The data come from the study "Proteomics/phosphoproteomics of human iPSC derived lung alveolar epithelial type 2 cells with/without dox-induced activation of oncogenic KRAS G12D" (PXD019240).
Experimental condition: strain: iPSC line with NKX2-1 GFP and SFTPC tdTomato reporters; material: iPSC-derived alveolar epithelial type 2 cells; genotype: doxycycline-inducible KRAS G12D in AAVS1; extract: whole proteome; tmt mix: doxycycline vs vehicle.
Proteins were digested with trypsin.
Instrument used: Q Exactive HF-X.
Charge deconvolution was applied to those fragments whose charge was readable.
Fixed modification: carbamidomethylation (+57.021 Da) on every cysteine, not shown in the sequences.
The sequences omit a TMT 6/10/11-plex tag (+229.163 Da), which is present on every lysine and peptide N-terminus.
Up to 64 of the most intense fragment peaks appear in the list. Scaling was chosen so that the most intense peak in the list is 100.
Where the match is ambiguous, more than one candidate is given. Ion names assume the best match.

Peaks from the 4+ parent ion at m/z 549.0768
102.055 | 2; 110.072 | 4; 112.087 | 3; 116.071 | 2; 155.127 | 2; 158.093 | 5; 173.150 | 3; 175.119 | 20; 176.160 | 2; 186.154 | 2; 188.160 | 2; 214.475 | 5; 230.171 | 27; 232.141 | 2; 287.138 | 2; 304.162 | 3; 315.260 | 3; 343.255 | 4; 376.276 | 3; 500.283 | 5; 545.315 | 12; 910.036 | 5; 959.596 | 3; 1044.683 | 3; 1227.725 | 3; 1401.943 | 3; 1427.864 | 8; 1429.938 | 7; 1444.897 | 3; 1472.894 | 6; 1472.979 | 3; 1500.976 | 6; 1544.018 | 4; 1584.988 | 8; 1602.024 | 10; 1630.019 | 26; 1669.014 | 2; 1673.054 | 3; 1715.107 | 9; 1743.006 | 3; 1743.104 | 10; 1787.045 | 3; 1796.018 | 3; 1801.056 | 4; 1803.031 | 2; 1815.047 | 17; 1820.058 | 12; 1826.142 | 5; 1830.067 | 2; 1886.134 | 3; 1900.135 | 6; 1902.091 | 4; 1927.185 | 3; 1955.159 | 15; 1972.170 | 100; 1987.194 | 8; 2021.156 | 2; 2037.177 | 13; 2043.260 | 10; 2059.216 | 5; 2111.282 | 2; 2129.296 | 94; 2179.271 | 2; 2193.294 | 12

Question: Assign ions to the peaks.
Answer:
immonium E 102.06
immonium R-17 112.09
y1-17 158.09
y1 175.12
cleaved tag 230.17
y2-17 287.14
y2 304.16
a1 315.26
b1 343.26
y4-64 500.28
b3 545.32
b5 959.60
y9-64 1227.73
a7 1401.94
b7 1429.94
a8 1472.98
b8 1500.98
y10-64 1584.99
a9 1602.02
b9 1630.02
a10 1715.11
b10 1743.10
y12-64 1787.05
b11-64 1826.14
precursor 2193.29

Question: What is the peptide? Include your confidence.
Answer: LSDKGLKAELM[Oxidation]ER
Confidence: 99%